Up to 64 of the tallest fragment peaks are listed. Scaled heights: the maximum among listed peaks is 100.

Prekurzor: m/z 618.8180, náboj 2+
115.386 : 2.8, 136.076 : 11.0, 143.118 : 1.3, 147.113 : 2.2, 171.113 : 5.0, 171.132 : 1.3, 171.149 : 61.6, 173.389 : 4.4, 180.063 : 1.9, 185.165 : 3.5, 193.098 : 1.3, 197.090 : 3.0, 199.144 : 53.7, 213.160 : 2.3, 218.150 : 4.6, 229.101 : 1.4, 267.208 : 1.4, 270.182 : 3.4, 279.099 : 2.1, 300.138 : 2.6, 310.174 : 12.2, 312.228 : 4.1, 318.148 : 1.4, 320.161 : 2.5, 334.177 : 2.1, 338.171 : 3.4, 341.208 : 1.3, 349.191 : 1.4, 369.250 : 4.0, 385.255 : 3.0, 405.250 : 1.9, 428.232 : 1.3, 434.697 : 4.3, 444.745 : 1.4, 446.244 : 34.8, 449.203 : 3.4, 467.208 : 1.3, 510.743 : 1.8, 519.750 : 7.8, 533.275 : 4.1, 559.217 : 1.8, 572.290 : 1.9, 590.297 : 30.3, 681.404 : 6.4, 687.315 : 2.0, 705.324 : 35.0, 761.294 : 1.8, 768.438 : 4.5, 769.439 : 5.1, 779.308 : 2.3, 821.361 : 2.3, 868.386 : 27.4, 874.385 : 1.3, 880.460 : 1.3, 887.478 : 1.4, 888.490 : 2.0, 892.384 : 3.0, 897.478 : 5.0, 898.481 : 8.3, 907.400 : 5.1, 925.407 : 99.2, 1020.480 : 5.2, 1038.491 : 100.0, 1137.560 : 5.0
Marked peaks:
136.076  imm Y
143.118  int(LG-28)
147.113  y1
171.113  int(LG)
171.149  a2
185.165  int(VL-28)
199.144  b2
213.160  int(VL)
218.150  y2
229.101  int(PM)
270.182  int(VLG)
279.099  int(YD)
300.138  int(PMA)
312.228  b3
334.177  int(LGY)
349.191  y3
369.250  b4
428.232  y4-18
434.697  y8(2+)
446.244  y4
449.203  int(LGYD)
510.743  y10-18(2+)
519.750  y10(2+)
533.275  y5
572.290  y6-18
590.297  y6
687.315  y7-18
705.324  y7
868.386  y8
907.400  y9-18
925.407  y9
1020.480  y10-18
1038.491  y10
1137.560  y11
Putative IDs:
1. VVLGYDGSPMAK	high, 99%
Modifications: none
Bonds covered: 11 of 11
Species: Ferrimicrobium acidiphilum
Observed mass: 1235.621 Da

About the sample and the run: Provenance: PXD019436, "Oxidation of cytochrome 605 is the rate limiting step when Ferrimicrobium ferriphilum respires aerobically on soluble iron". The sample was sourced from Ferrimicrobium acidiphilum DSM 19497. Experimental condition: run type: fraction series; strain: DSM 19497; material: cells; fraction: basic reverse phase fraction 09. The proteins underwent trypsin digestion. Data were collected with HCD fragmentation on Orbitrap Fusion.